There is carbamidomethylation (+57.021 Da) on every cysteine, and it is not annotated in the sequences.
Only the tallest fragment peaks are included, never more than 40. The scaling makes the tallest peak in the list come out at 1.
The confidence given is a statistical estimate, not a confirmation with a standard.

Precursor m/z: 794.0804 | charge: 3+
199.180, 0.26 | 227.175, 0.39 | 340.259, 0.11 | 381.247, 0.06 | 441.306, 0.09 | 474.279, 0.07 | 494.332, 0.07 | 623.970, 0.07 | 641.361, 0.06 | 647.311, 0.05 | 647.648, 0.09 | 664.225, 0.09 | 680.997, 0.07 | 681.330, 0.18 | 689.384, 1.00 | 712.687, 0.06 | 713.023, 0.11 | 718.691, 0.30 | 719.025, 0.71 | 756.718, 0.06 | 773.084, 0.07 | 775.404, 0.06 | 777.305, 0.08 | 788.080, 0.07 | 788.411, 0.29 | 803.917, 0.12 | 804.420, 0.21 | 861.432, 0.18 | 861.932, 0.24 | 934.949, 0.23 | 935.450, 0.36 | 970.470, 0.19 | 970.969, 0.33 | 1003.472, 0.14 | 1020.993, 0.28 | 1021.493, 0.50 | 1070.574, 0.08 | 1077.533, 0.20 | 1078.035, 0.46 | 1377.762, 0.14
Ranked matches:
1. LILTAM(ox)DGGDPPLSGTTHIWIR: 90%
Modifications: oxidation on M6 | Monoisotopic mass: 2379.2257 Da | Share of listed intensity explained: 89% | Source protein: Protocadherin gamma-B1 (PCDHGB1, Q9Y5G3) | Residues: 207-228 | Organism: Homo sapiens | Neutral mass: 2379.219 Da | Order taken from the database: G9-D10, P11-L13, S14-I19, W20-R22
Peak identities: 199.180 = a2, 227.175 = b2, 340.259 = b3, 441.306 = b4, 474.279 = y3, 494.332 = b5-H2O, 641.361 = b6-H2O, 680.997 = y19^3+, 689.384 = y12^2+, 718.691 = y20^3+, 719.025 = y20^3+ iso1, 775.404 = y14^2+, 788.080 = p-H2O^3+, 788.411 = p-NH3^3+, 803.917 = y15^2+, 804.420 = y15^2+ iso1, 861.432 = y16^2+, 861.932 = y16^2+ iso1, 934.949 = y17^2+, 935.450 = y17^2+ iso1, 970.470 = y18^2+, 970.969 = y18^2+ iso1, 1003.472 = b10, 1020.993 = y19^2+, 1021.493 = y19^2+ iso1, 1070.574 = y9, 1077.533 = y20^2+, 1078.035 = y20^2+ iso1, 1377.762 = y12

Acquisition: Sampled organism(s): Homo sapiens. Proteolytic enzyme: trypsin. Fragment ions were generated by HCD.